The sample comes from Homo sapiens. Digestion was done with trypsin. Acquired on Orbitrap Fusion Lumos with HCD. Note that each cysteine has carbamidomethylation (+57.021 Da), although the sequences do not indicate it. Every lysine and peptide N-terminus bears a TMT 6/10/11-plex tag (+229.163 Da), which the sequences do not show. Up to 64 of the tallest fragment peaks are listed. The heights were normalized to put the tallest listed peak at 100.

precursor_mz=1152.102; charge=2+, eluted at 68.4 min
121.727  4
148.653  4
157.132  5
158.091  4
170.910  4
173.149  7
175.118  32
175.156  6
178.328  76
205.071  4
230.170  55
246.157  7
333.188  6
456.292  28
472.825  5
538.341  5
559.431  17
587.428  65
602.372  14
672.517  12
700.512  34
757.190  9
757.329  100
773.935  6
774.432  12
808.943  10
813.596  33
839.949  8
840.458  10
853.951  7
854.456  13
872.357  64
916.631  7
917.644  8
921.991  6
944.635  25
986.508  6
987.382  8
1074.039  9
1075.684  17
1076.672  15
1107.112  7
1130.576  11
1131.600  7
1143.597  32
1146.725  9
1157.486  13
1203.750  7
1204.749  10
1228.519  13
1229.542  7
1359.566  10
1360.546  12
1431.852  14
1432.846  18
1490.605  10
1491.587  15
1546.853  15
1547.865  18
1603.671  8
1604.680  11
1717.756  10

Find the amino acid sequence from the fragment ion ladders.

The precursor is at m/z 1152.102, its charge is 2+, and its neutral mass is 2302.189 Da.

y ladder, read from the C-terminal end, beginning with water plus a proton (19.018):
y1 175.118: +156.100 = R
y2 246.157: +71.039 = A
y3 333.188: +87.031 = S
y ion 757.329: +424.141 = unidentified residues
y ion 872.357: +115.028 = D
y ion 987.382: +115.025 = D
y ion 1157.486: +170.104 = a mass that would fit A + V, or G + L/I
y ion 1228.519: +71.033 = A
y ion 1359.566: +131.047 = M
y ion 1490.605: +131.039 = M
y ion 1603.671: +113.066 = L/I
From the final y ion to the full peptide (MH+): 699.53 = unidentified residues

In the b series, reading runs from the N-terminus and begins at a proton (1.007):
b1 587.428: +586.421 = K(+229.16) with the terminal +229.16
b2 700.512: +113.084 = L/I
b3 813.596: +113.084 = L/I
b4 944.635: +131.039 = M
b5 1075.684: +131.049 = M
b6 1146.725: +71.041 = A
b7 1203.750: +57.025 = G
b9 1431.852: +228.102 = a mass that would fit D + L/I, or E + V, or M + P, or N + N

b 1203.750 plus y 987.382 differs from the neutral mass plus two protons by 113.07 = L/I

From these steps alone: KLLMMAGLDD{424.141}SAR. Any L could be I.

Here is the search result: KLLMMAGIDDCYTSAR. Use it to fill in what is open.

- C[Carbamidomethyl]YT: calculated 424.142, observed 424.141
The whole peptide comes to 2302.189 Da, against 2302.189 measured.

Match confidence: 0.99
Matched peaks:
175.118,y1
246.157,y2
333.188,y3
757.329,y6
872.357,y7
987.382,y8
1157.486,y10
1228.519,y11
1359.566,y12
1490.605,y13
1603.671,y14
587.428,b1
700.512,b2
813.596,b3
944.635,b4
1075.684,b5
1146.725,b6
1203.750,b7
1431.852,b9
1546.853,b10
773.935,b10^2+
853.951,b11^2+
158.091,y1-17
559.431,a1
672.517,a2
1143.597,precursor-17^2+
230.170,intact tag
774.432,b10^2+ isotope
854.456,b11^2+ isotope
1204.749,b7 isotope
1432.846,b9 isotope
1547.865,b10 isotope
1604.680,y14 isotope